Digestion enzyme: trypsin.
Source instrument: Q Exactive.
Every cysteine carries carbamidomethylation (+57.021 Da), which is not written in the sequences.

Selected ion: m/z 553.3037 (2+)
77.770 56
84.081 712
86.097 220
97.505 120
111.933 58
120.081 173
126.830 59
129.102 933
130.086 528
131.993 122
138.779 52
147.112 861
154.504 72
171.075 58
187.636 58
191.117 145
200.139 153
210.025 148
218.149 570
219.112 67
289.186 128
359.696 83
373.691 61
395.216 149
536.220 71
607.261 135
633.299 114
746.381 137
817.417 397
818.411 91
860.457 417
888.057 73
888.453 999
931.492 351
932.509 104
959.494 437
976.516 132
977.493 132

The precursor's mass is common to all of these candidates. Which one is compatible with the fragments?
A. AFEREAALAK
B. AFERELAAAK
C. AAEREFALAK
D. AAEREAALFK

B, peptide AFERELAAAK. How many b and y ions does each candidate match? 6 for A, 10 for B, 4 for C and 2 for D.

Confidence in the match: 0.99
Explained peaks: 84.081 imm K-NH3; 86.097 imm L/I; 120.081 imm F; 129.102 y1-H2O; 130.086 y1-NH3; 147.112 y1; 191.117 a2; 200.139 y2-H2O; 218.149 y2; 219.112 b2; 289.186 y3; 373.691 b6²⁺; 633.299 b5; 746.381 b6; 817.417 b7; 860.457 a8; 888.453 b8; 931.492 a9; 959.494 b9